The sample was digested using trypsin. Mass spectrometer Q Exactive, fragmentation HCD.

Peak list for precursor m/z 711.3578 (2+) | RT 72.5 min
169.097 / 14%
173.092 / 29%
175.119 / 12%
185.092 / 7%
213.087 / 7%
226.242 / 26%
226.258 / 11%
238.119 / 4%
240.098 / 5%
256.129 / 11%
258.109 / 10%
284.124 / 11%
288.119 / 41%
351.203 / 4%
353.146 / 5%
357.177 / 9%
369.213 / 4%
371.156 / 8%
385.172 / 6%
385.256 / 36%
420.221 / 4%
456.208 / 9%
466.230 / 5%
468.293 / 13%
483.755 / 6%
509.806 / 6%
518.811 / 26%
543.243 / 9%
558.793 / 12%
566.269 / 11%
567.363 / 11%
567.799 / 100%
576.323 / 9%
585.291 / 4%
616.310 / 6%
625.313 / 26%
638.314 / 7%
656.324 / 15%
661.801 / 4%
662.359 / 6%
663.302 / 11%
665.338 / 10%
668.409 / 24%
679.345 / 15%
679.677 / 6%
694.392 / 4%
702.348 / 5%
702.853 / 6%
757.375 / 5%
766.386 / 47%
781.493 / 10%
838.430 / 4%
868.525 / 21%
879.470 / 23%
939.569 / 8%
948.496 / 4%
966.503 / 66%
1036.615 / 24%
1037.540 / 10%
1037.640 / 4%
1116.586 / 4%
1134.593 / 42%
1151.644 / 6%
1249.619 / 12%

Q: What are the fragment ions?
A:
m/z 175.119: y1 +R
m/z 385.256: y3 +PI
m/z 566.269: y4 +T(+79.97)
m/z 665.338: y5 +V
m/z 766.386: y6 +T
m/z 879.470: y7 +L
m/z 966.503: y8 +S
m/z 483.755: y8 2+
m/z 1037.540: y9 +A
m/z 1134.593: y10 +P
m/z 567.799: y10 2+
m/z 1249.619: y11 +D
m/z 625.313: y11 2+
m/z 173.092: b2 +TA
m/z 288.119: b3 +D
m/z 385.172: b4 +P
m/z 456.208: b5 +A
m/z 543.243: b6 +S
m/z 656.324: b7 +L
m/z 757.375: b8 +T
m/z 468.293: y4-H3PO4
m/z 567.363: y5-H3PO4
m/z 668.409: y6-H3PO4
m/z 781.493: y7-H3PO4
m/z 868.525: y8-H3PO4
m/z 948.496: y8-H2O
m/z 939.569: y9-H3PO4
m/z 1036.615: y10-H3PO4
m/z 1116.586: y10-H2O
m/z 518.811: y10-H3PO4 2+
m/z 558.793: y10-H2O 2+
m/z 1151.644: y11-H3PO4
m/z 576.323: y11-H3PO4 2+
m/z 616.310: y11-H2O 2+
m/z 638.314: b7-H2O
m/z 838.430: b9-H2O
m/z 357.177: a4
m/z 702.348: p-H2O 2+
m/z 169.097: PA internal
m/z 185.092: DP-CO internal
m/z 213.087: DP internal
m/z 238.119: PAS-H2O internal
m/z 256.129: PAS internal
m/z 284.124: ADP internal
m/z 369.213: PASL internal
m/z 371.156: DPAS internal
m/z 702.853: p-H2O 2+ isotope

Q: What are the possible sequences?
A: TADPASLTVT(+79.97)PIR
How sure: 99%
Other contenders: none found

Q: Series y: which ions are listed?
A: y1, y3, y4, y5, y6, y7, y8, y9, y10 and y11.

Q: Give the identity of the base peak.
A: m/z 567.799 is y10 2+: the last 10 residues (PASLTVTPIR), charge 2+.